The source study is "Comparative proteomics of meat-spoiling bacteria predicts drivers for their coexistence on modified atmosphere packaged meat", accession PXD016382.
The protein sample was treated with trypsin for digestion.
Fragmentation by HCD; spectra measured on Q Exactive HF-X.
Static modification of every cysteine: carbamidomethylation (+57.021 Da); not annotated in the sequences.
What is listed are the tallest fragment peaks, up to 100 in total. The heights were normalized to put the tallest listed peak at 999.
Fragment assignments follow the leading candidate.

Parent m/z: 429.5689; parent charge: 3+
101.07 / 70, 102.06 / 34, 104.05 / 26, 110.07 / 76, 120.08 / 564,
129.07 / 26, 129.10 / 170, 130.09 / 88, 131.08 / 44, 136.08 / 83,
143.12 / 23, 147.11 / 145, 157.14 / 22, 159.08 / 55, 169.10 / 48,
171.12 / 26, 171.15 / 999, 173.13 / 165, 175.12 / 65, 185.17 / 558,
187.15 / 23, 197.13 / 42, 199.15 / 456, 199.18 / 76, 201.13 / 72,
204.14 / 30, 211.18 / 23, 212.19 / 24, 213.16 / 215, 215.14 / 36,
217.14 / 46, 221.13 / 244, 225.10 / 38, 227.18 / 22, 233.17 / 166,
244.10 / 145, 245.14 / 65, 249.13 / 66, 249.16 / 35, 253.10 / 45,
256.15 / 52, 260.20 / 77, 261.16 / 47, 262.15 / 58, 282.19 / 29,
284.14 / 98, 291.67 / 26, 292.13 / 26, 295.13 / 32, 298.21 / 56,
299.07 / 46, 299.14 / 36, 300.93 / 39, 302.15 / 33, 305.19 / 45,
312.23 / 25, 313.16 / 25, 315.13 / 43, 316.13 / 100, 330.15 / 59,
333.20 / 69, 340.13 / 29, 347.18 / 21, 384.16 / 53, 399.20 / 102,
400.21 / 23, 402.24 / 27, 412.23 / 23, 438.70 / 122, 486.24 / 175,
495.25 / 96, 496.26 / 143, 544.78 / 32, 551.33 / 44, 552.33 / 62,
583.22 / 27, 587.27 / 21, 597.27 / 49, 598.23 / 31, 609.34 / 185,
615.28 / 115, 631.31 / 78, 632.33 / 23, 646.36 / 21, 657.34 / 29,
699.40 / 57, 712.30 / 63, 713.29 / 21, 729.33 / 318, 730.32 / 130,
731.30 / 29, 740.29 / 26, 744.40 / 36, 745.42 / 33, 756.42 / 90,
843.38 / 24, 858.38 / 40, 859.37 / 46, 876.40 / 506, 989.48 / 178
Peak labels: 147.11 [y1] | 399.20 [y3] | 486.24 [y4] | 615.28 [y5] | 729.33 [y6] | 876.40 [y7] | 438.70 [y7(2+)] | 989.48 [y8] | 495.25 [y8(2+)] | 544.78 [y9(2+)] | 199.15 [b2] | 298.21 [b3] | 129.10 [y1-H2O] | 130.09 [y1-NH3] | 597.27 [y5-H2O] | 299.14 [y5-H2O(2+)] | 712.30 [y6-NH3] | 858.38 [y7-H2O] | 859.37 [y7-NH3] | 171.15 [a2] | 185.17 [int VL-CO] | 213.16 [int VL] | 225.10 [int SH] | 233.17 [int LF-CO] | 244.10 [int NE] | 253.10 [int HD] | 261.16 [int LF] | 312.23 [int VVL] | 340.13 [int SHD] | 102.06 [imm E] | 110.07 [imm H] | 120.08 [imm F]
Best hit: VVVLFNESHDK
Estimated confidence: confident
Intensity explained: 62% | Neutral mass: 1285.685 Da | Order not fixed by the main ion series: H9-D10